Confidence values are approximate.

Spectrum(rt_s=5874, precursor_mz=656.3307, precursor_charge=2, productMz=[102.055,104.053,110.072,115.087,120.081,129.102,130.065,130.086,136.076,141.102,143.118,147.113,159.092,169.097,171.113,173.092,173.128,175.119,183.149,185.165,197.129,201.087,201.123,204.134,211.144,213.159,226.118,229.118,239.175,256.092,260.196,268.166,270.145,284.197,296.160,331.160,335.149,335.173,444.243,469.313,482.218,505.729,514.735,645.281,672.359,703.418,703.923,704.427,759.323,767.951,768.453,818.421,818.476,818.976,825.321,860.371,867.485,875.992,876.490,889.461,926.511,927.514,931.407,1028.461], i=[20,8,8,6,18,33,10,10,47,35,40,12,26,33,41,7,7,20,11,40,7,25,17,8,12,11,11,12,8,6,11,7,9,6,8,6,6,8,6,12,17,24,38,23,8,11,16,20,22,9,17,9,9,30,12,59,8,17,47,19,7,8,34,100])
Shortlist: {"GLLPATNYFC[Carbamidomethyl]R": "99%"}
Modifications: carbamidomethylation on C10
Calculated monoisotopic mass: 1310.6441 Da
Precursor error: +2.1 ppm
Cleavages seen: 9 of 10
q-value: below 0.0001
Measured neutral mass: 1310.647 Da
Stretches of unproven order: G1-L2
Assignments: 120.081: F immonium, 136.076: Y immonium, 141.102: internal PA-CO, 143.118: a2, 169.097: internal PA, 171.113: b2, 173.092: internal AT, 175.119: y1, 183.149: internal LP-CO, 211.144: internal LP, 270.145: internal PAT, 284.197: b3, 335.149: y2, 482.218: y3, 505.729: y8-H2O++, 514.735: y8++, 645.281: y4, 759.323: y5, 860.371: y6, 931.407: y7, 1028.461: y8

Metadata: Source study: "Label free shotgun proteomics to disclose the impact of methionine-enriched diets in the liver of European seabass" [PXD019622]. Organism(s): Dicentrarchus labrax. The digestion used trypsin. The data come from Q Exactive.